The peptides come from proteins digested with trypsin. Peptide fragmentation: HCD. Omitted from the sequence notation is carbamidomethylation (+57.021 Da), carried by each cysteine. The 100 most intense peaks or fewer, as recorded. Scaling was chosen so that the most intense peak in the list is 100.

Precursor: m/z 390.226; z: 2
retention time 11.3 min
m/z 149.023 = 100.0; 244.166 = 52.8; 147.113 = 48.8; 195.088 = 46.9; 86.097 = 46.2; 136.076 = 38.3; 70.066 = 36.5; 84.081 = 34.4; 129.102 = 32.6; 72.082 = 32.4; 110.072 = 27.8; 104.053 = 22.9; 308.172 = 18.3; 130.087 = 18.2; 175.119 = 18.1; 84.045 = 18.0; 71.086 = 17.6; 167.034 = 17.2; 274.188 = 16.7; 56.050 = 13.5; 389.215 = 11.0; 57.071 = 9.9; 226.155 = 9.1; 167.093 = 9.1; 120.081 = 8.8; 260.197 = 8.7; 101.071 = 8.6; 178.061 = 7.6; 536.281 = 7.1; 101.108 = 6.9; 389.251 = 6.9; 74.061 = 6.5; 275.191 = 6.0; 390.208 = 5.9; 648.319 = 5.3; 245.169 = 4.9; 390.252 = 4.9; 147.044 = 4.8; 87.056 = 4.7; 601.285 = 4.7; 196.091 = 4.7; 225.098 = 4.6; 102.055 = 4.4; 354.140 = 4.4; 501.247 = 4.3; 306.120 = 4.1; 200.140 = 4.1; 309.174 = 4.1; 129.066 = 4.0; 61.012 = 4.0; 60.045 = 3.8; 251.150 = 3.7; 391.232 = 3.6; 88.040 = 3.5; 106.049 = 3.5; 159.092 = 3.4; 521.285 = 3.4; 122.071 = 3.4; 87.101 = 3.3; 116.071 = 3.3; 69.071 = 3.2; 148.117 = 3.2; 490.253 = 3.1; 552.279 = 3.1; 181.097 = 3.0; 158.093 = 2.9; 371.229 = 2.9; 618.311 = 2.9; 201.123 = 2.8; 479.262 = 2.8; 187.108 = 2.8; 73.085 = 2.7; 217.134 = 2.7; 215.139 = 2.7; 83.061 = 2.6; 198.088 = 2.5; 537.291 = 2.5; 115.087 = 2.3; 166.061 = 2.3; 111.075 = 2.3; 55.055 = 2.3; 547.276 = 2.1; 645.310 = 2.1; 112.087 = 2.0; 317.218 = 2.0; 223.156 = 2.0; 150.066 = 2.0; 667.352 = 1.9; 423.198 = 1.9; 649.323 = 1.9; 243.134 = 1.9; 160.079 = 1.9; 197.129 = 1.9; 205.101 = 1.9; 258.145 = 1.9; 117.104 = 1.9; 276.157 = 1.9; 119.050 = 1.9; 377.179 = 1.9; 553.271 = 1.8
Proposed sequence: GHLLDPK
Match probability: 0.90
Modifications: none; Chemical formula: C35H58N10O10; Calculated mass: 778.4337 Da; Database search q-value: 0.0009; Neutral mass: 778.437 Da; Order not shown by the fragments: G1-H2, L4-D5
Peaks accounted for: y(2) at 244.166, y(1) at 147.113, b(2) at 195.088, immonium L/I at 86.097, immonium P at 70.066, immonium K-NH3 at 84.081, y(1)-H2O at 129.102, immonium H at 110.072, b(3) at 308.172, y(1)-NH3 at 130.087, y(2)-H2O at 226.155, a(2) at 167.093, b(5) at 536.281, immonium K at 101.108, y(2) iso1 at 245.169, b(2) iso1 at 196.091, b(3) iso1 at 309.174, immonium D at 88.040, immonium L/I iso1 at 87.101, y(1) iso1 at 148.117, internal HLLD at 479.262, immonium H iso1 at 111.075